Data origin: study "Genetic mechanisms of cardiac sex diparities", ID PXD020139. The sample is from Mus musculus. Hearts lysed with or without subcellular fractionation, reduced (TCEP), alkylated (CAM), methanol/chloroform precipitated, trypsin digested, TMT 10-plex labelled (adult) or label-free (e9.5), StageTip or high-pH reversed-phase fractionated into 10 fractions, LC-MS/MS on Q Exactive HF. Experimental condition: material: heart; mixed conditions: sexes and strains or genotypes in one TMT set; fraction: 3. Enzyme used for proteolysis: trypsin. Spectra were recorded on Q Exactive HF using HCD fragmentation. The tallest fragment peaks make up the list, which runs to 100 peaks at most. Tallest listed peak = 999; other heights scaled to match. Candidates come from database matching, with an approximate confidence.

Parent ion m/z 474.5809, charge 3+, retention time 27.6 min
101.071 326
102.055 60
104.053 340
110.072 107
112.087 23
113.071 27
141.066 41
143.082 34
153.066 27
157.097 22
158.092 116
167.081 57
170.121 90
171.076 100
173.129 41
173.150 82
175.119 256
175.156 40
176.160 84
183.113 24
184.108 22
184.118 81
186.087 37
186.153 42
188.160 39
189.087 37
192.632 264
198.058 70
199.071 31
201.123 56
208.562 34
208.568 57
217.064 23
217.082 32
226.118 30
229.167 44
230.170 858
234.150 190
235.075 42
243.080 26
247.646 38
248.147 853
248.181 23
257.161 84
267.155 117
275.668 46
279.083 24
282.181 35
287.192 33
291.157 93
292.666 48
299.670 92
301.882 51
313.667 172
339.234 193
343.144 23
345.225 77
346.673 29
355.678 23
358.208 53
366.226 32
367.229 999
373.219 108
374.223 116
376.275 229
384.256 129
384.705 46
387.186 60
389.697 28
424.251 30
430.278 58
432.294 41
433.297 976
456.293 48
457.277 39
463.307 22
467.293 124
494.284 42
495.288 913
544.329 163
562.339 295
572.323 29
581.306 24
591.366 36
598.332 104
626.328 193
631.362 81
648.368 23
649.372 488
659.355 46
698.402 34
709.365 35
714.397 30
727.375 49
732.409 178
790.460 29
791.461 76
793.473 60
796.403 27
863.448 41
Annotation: 376.28 y1, 433.30 y2, 562.34 y3, 649.37 y4, 796.40 y5, 367.23 b1, 184.12 b1^2+, 495.29 b2, 248.15 b2^2+, 626.33 b3, 313.67 b3^2+, 387.19 b4^2+, 544.33 y3-H2O, 631.36 y4-H2O, 732.41 y5-CH4SO, 863.45 y6-CH4SO, 709.37 b4-CH4SO, 339.23 a1, 467.29 a2, 598.33 a3, 189.09 internal SE-CO, 199.07 internal SE-H2O, 217.06 internal M(ox)S-H2O, 217.08 internal SE, 235.08 internal M(ox)S, 279.08 internal MM(ox), 101.07 Q immonium, 102.06 E immonium, 104.05 M immonium, 110.07 H immonium, 230.17 cleaved tag
Possible sequences:
1. (tmt)-HQMM(ox)SEGK(tmt) 99%
Mods: a TMT 6/10/11-plex tag on the N-terminus, oxidation on M4 and a TMT 6/10/11-plex tag on K8 | Measured neutral mass: 1420.721 Da | Residues whose order the peaks leave open: none